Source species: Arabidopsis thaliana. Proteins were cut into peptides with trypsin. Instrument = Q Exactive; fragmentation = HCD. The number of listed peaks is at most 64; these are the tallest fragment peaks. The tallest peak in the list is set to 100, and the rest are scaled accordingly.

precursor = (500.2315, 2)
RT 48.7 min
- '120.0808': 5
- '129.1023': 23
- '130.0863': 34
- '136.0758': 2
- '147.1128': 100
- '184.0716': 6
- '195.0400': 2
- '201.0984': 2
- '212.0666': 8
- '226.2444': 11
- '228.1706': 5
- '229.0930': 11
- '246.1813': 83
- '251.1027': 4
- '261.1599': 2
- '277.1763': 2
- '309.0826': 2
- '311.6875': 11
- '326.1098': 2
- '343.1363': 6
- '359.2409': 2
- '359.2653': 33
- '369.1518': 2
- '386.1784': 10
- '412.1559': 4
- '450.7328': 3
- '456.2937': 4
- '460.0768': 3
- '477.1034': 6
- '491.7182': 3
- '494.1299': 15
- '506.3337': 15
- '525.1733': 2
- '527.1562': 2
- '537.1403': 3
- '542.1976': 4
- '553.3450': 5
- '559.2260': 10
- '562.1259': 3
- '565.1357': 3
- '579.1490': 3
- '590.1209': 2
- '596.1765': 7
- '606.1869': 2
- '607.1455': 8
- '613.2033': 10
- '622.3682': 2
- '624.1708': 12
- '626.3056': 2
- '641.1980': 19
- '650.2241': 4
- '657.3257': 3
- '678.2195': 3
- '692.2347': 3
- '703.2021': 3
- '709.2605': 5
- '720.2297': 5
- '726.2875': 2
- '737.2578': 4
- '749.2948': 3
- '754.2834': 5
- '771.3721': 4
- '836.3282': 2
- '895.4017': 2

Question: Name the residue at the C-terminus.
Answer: Lysine, K.

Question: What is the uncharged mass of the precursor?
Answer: 998.448 Da, the result of (m/z minus 1.00728) times 2.

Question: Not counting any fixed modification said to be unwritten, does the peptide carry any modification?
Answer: Yes. To report: trioxidation on C4.

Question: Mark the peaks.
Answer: 120.0808 [imm(F)], 129.1023 [y1-H2O], 130.0863 [y1-NH3], 147.1128 [y1], 201.0984 [a2], 212.0666 [b2-NH3], 228.1706 [y2-H2O], 229.0930 [b2], 246.1813 [y2], 261.1599 [internal FL], 326.1098 [b3-NH3], 343.1363 [b3], 359.2653 [y3], 412.1559 [internal C[Trioxidation]FL], 477.1034 [b4-NH3], 491.7182 [parent-NH3^2], 494.1299 [b4], 506.3337 [y4], 527.1562 [internal NNC[Trioxidation]F], 613.2033 [a5], 624.1708 [b5-NH3], 641.1980 [b5], 657.3257 [y5], 726.2875 [a6], 737.2578 [b6-NH3], 754.2834 [b6], 771.3721 [y6], 836.3282 [b7-NH3]

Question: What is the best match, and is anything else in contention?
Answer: NNNC[Trioxidation]FLVK
Confidence: fairly high, 90%
Next best: -